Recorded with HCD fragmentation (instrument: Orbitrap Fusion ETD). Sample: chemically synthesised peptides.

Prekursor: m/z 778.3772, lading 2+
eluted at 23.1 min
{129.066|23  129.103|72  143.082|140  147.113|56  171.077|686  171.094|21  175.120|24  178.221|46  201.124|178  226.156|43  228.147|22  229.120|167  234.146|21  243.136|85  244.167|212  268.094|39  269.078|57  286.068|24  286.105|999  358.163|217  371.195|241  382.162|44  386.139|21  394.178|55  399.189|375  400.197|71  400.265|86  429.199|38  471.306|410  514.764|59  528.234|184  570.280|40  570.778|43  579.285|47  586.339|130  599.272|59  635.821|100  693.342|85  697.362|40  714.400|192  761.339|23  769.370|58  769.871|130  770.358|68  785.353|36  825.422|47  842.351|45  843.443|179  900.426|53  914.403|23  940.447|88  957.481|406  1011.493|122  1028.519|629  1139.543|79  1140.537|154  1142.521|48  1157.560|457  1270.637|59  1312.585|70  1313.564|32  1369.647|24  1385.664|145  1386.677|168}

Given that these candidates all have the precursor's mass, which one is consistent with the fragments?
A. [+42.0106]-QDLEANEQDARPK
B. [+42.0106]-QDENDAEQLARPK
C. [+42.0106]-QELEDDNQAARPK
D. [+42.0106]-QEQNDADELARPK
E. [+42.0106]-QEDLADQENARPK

The answer is A.

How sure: fairly confident, 90%
Annotation:
ion	m/z
y1-H2O	129.103
a1	143.082
y1	147.113
b1	171.077
internal DL-CO	201.124
y2-H2O	226.156
internal AR	228.147
internal DL	229.120
internal LE	243.136
y2	244.167
b2-H2O	268.094
b2-NH3	269.078
b2	286.105
internal DLE	358.163
a3	371.195
b3-NH3	382.162
b3	399.189
b3+i	400.197
y3	400.265
internal DLEA	429.199
y4	471.306
y9^2	514.764
b4	528.234
y10-H2O^2	570.280
y10-NH3^2	570.778
y10^2	579.285
y5	586.339
b5	599.272
y11^2	635.821
y12^2	693.342
y6-NH3	697.362
y6	714.400
prec-H2O^2	769.370
y7-H2O	825.422
b7	842.351
y7	843.443
y8-NH3	940.447
y8	957.481
y9-NH3	1011.493
y9	1028.519
y10-H2O	1139.543
y10-NH3	1140.537
y10	1157.560
y11	1270.637
b11	1312.585
y12	1385.664
y12+i	1386.677